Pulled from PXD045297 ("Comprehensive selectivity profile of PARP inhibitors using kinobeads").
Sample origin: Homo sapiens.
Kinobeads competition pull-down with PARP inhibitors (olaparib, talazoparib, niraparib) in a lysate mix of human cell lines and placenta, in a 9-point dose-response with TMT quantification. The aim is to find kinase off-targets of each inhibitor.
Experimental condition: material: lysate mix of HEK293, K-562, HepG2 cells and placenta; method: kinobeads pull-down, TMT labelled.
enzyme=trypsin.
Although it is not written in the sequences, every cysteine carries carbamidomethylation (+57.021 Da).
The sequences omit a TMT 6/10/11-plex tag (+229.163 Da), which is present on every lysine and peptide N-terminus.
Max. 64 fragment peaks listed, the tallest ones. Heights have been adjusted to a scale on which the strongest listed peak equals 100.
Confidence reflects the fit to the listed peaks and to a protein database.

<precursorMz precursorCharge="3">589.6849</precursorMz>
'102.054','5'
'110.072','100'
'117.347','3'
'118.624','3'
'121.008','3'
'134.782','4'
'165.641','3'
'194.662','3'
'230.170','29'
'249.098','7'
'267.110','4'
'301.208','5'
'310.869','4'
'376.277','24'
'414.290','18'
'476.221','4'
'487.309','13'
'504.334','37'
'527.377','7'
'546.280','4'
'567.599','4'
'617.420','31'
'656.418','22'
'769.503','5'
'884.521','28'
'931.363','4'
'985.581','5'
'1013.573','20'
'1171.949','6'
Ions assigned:
376.277  y1
504.334  y2
617.420  y3
301.208  b1
414.290  b2
527.377  b3
656.418  b4
769.503  b5
884.521  b6
1013.573  b7
487.309  y2-NH3
985.581  a7
249.098  internal-EH-H2O
267.110  internal-EH
102.054  imm E
110.072  imm H
230.170  whole tag
Plausible peptides:
1. AILELDEHLQK (high, 99%)
PTMs: only the fixed ones; Precursor error: -0.9 ppm; Matched intensity: 89%; From protein: Serine/threonine-protein phosphatase 4 catalytic subunit (PPP4C, P60510); Precursor neutral mass: 1766.033 Da; Cleavage: one end was not made by the enzyme; Order not shown by the fragments: none